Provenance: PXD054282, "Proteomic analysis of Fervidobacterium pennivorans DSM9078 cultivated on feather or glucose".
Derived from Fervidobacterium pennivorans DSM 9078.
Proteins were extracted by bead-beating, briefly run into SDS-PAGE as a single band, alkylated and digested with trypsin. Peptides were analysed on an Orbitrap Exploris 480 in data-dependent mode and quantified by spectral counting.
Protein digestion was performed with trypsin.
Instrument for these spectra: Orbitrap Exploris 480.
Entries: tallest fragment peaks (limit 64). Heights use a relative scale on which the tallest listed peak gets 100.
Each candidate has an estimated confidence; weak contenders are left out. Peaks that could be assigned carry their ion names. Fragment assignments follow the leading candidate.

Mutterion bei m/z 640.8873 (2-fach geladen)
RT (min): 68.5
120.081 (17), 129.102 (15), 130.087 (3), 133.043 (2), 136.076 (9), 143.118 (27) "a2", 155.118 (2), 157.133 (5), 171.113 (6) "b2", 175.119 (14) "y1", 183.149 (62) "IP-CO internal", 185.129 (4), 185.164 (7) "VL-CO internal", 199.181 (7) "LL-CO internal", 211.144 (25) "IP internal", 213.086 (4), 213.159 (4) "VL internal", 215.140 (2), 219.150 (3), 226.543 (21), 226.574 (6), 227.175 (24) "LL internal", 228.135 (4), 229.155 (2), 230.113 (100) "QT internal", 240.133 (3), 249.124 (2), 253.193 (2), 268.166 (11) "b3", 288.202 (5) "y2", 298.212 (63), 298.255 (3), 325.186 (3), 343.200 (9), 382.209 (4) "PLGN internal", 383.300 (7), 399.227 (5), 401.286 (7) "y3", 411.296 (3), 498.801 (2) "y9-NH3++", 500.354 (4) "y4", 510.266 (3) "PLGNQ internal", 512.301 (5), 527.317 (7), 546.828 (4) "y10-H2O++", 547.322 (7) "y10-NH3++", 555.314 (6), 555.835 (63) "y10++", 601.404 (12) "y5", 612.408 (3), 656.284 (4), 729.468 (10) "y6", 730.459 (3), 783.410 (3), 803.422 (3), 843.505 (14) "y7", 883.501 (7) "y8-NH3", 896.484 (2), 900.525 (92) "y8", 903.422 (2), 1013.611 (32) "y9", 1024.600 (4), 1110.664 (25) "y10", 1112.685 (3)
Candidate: GIPLGNQTVLLR
How sure: high, 99%
Other contenders: none found
Modified residues: none
Chemical formula: C57H101N17O16
Calculated monoisotopic mass: 1279.7612 Da
Matched intensity: 70%
Organism: Fervidobacterium pennivorans
Precursor neutral mass: 1279.760 Da
Peptide ends: one end was not made by the enzyme
Order taken from the database: G1-I2